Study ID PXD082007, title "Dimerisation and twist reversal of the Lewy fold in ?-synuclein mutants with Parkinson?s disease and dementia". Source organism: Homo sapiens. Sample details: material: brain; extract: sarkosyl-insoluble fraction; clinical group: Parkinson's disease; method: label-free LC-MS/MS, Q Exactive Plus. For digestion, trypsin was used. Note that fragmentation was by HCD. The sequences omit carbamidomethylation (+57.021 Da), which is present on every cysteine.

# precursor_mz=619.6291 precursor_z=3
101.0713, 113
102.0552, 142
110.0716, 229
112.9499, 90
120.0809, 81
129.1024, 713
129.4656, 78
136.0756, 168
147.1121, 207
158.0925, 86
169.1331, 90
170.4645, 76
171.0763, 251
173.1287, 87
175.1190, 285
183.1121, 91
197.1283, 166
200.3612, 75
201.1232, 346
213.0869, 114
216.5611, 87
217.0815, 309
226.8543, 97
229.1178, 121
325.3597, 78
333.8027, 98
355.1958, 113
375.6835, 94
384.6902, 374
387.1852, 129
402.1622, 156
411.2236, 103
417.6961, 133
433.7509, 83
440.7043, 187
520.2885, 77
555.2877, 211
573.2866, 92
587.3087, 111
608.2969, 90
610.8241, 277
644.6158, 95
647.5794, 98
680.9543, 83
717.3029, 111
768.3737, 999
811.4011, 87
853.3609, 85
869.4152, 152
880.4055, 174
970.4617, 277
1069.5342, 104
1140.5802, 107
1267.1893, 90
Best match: TDNASEVAVTTPGTSNHR
Confidence: probable
Mass error: -0.3 ppm; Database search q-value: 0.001; Protein: Ankyrin repeat and sterile alpha motif domain-containing protein 1B (ANKS1B, Q7Z6G8); Residues: 479-496; Organism: Homo sapiens; Precursor neutral mass: 1855.865 Da; Residues the ladder does not order: T1-D2, N3-A4, S5-V7, P12-H17
Labelled peaks:
102.0552: immonium E
110.0716: immonium H
158.0925: y1-NH3
175.1190: y1
217.0815: b2
375.6835: y7-H2O²⁺
384.6902: y7²⁺
387.1852: internal ASEV
402.1622: b4
717.3029: b7
768.3737: y7
869.4152: y8
970.4617: y9
1069.5342: y10
1140.5802: y11